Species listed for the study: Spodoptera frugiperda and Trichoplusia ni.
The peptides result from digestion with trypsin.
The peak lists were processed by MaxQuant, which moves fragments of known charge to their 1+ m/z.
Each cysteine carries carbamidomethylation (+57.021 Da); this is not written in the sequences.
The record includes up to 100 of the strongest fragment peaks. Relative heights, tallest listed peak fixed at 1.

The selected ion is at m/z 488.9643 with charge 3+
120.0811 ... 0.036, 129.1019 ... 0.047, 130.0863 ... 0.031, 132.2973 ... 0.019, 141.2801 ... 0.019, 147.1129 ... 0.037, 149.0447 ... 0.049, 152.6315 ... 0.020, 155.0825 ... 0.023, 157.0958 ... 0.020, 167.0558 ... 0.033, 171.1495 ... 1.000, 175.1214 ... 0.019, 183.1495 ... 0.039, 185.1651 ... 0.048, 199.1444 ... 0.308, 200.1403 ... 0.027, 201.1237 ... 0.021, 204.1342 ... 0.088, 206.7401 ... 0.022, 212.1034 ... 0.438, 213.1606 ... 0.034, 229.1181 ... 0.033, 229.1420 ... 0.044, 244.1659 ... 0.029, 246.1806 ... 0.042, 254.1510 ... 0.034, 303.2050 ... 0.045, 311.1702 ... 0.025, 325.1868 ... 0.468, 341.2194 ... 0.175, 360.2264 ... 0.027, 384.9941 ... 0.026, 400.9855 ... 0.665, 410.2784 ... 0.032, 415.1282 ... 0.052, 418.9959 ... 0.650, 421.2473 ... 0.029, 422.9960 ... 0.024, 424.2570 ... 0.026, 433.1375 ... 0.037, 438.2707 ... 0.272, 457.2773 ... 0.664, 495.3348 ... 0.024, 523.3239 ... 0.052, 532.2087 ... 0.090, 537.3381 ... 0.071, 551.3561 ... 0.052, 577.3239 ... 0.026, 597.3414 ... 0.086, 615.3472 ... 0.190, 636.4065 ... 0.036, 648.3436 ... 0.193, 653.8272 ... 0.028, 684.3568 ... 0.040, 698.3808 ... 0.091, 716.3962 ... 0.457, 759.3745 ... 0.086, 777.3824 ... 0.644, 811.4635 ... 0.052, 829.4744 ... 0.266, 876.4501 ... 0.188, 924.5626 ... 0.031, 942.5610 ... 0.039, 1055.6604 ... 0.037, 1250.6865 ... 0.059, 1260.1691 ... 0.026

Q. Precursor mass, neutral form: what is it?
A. Mass (neutral) 1463.871 Da, computed as (m/z − 1.00728) × 3.

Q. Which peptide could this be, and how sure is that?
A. VVPNILITGTPGVGK, 0.99

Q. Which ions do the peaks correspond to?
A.
  171.15 a2
  457.28 y5
  325.19 PNI internal
  716.40 y8
  212.10 PN internal
  199.14 b2
  438.27 PNIL internal
  829.47 y9
  615.35 y7
  341.22 NIL internal
  698.38 y8-18
  204.13 y2
  597.34 y7-18
  523.32 b5
  811.46 y9-18
  551.36 PNILI internal
  129.10 y1-18
  303.21 y3
  229.14 y5^2+
  942.56 y10
  147.11 y1
  636.41 b6
  254.15 PGV internal
  130.09 y1-17
  360.23 y4
  424.26 VPNI internal
  311.17 VPN internal
  155.08 PG internal
  157.10 GV internal

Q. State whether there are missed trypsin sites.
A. None present.

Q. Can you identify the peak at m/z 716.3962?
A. At m/z 716.3962 the ion is y8, which denotes the last 8 residues (TGTPGVGK), charge 1+.